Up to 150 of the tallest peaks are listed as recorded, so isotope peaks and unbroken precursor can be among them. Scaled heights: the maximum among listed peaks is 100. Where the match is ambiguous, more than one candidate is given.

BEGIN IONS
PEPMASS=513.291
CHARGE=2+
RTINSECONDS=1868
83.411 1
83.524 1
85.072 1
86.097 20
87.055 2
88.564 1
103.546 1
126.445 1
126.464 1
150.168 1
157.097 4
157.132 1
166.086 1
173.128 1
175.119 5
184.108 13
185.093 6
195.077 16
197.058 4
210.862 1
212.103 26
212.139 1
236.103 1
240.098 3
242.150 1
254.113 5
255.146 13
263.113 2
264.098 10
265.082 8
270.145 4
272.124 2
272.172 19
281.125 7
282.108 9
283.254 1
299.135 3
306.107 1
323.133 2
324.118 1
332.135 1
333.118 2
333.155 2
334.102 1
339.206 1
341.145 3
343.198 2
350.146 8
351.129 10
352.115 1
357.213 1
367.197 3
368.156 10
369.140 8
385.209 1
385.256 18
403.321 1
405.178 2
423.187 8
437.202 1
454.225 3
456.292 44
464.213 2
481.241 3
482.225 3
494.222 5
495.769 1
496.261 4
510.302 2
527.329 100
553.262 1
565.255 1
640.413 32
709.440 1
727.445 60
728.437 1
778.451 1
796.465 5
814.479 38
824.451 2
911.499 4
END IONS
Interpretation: NPSSIAALPR (99%)
Monoisotopic mass: 1024.5665 Da | Explained intensity: 80% | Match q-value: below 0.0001 | Species: Sordaria macrospora | Measured neutral mass: 1024.567 Da | Residues whose order the peaks leave open: N1-P2
Assigned peaks:
m/z 175.119: y1
m/z 272.172: y2
m/z 385.256: y3
m/z 456.292: y4
m/z 527.329: y5
m/z 640.413: y6
m/z 727.445: y7
m/z 814.479: y8
m/z 212.103: b2
m/z 299.135: b3
m/z 255.146: y2-NH3
m/z 510.302: y5-NH3
m/z 709.440: y7-H2O
m/z 796.465: y8-H2O
m/z 195.077: b2-NH3
m/z 281.125: b3-H2O
m/z 282.108: b3-NH3
m/z 368.156: b4-H2O
m/z 369.140: b4-NH3
m/z 481.241: b5-H2O
m/z 482.225: b5-NH3
m/z 553.262: b6-NH3
m/z 87.055: a1
m/z 184.108: a2
m/z 157.097: int(PS-CO)
m/z 185.093: int(PS)
m/z 254.113: int(PSS-H2O)
m/z 272.124: int(PSS)
m/z 343.198: int(SIAA)
m/z 385.209: int(PSSI)
m/z 86.097: imm(L/I)

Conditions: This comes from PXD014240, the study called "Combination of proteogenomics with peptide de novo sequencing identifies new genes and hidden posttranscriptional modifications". Sample: Sordaria macrospora. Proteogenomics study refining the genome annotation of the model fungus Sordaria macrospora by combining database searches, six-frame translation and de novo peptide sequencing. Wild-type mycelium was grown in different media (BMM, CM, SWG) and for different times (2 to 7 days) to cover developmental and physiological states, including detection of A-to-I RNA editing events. Recorded for this sample: strain: R19027 (wild type); genotype: wild type; genome: PRJNA391581; material: mycelium; time: 7 days; medium: BMM liquid medium; method: trypsin digestion, pH 8. Digestion enzyme: trypsin.